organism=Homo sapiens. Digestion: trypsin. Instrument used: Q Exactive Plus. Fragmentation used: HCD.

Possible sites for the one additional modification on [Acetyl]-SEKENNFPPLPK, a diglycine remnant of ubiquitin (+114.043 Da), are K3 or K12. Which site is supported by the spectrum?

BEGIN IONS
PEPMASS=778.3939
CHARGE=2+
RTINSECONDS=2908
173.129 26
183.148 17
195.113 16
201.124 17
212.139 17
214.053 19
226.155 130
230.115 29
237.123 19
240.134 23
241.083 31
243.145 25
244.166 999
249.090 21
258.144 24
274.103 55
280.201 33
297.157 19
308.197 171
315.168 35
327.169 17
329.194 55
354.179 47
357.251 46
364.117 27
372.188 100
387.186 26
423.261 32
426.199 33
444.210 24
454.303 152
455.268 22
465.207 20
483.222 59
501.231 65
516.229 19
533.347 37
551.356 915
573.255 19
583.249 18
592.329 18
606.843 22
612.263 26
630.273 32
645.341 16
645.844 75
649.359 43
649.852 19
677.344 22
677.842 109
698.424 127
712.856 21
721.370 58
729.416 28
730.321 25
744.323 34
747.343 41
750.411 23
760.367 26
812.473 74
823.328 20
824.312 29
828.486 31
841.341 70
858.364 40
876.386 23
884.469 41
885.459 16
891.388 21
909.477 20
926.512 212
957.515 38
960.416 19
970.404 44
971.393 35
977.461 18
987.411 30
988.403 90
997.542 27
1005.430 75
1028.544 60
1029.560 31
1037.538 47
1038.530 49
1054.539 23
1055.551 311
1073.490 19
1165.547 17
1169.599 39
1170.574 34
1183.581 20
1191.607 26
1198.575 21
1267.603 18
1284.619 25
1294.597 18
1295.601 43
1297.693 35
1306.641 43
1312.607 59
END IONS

The modification must be on K3, not on K12, to fit y2+ at 244.166, y5+ at 551.356 and y9+ at 1055.551. The modification lies on K3, hence [Acetyl]-SEK[GG]ENNFPPLPK.

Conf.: 0.99
Fragment assignments: 195.113 int(PP), 226.155 y2-H2O+, 241.083 b2-H2O+, 244.166 y2+, 308.197 int(PPL), 354.179 int(EK[GG]-H2O), 357.251 y3+, 372.188 int(EK[GG]), 454.303 y4+, 455.268 int(FPPL), 483.222 b3-H2O+, 501.231 b3+, 551.356 y5+, 612.263 b4-H2O+, 630.273 b4+, 649.359 y10++, 698.424 y6+, 744.323 b5+, 812.473 y7+, 841.341 b6-NH3+, 858.364 b6+, 909.477 y8-NH3+, 926.512 y8+, 987.411 b7-H2O+, 988.403 b7-NH3+, 1005.430 b7+, 1037.538 y9-H2O+, 1038.530 y9-NH3+, 1055.551 y9+, 1284.619 a10+, 1294.597 b10-H2O+, 1295.601 b10-NH3+, 1297.693 y10+, 1312.607 b10+